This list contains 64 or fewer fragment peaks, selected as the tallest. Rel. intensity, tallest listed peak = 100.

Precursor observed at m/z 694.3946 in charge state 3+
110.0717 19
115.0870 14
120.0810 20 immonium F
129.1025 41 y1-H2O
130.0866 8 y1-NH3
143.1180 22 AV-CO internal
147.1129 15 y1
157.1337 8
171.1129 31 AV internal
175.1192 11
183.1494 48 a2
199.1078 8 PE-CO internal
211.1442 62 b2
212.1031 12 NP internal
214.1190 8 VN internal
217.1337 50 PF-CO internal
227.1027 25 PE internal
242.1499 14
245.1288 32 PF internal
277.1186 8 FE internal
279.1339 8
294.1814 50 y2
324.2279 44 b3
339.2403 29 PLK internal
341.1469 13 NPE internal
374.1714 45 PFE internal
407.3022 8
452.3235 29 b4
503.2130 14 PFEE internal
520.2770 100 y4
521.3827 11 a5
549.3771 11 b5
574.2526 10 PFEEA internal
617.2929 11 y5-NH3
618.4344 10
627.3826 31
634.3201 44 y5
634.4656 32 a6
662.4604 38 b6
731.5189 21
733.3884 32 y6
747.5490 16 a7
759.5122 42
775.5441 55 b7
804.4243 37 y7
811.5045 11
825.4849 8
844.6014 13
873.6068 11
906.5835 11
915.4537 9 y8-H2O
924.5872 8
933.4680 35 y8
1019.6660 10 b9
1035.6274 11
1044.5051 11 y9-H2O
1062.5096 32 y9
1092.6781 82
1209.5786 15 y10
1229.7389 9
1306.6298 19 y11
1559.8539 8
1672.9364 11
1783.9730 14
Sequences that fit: {"LPLKPILPFEEAVNPEFK": 0.99}
Modifications: none
Elemental formula: C101H157N21O26
Explained intensity: 75%
Cleavages seen: 15 of 17
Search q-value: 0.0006
Neutral mass: 2080.162 Da

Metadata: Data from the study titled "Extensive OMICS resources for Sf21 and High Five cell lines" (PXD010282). The study's record names Spodoptera frugiperda and Trichoplusia ni. Recorded for this sample: strain: Sf21; material: cells; extract: tryptic peptides, high pH reversed-phase prefractionated; method: MaxQuant Andromeda peak list, HCD FTMS. Protease for the digest: trypsin. Charge deconvolution was applied to those fragments whose charge was readable.